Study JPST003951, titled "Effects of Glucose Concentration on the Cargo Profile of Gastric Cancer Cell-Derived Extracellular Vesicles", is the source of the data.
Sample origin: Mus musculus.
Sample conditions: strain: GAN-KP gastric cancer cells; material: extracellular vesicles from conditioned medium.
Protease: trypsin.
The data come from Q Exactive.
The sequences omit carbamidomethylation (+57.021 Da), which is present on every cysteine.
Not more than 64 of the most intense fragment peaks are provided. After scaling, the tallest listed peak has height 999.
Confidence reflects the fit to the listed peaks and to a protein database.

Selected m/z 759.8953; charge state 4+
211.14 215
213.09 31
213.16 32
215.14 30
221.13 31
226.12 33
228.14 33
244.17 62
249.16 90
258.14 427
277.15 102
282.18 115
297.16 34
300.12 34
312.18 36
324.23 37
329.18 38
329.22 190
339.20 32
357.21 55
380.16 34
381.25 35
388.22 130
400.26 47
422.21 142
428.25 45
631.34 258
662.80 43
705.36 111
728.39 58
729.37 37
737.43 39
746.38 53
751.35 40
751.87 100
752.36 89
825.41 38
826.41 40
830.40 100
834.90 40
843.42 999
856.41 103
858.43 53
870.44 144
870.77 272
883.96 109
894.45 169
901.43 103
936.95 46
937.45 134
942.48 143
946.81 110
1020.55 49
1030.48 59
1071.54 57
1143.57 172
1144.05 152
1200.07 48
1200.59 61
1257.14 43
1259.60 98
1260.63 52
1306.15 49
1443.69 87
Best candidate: SLGVAPLLGNNKPDASKDSTEVPDGSVSGPK
Est. probability: 0.99
Modified residues: none
Formula: C129H214N36O48
Calculated monoisotopic mass: 3035.5411 Da
Error: +3.6 ppm
Matched intensity: 60%
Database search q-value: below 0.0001
Taxon: Mus musculus
Observed mass: 3035.552 Da
Interpreted peaks:
211.14  internal-PL
213.09  internal-PD
228.14  internal-GVA
244.17  y2
258.14  b3
282.18  internal-APL
324.23  internal-PLL
329.22  a4
339.20  b4-H2O
357.21  b4
381.25  internal-VAPL
388.22  y4
400.26  a5
422.21  y9²⁺
428.25  b5
631.34  y7
746.38  y8
751.87  y15²⁺
825.41  y9-H2O
826.41  y9-H2O isotope
843.42  y9
870.44  y26³⁺
870.77  y26³⁺ isotope
936.95  y19²⁺
942.48  y10
1071.54  y11
1259.60  y13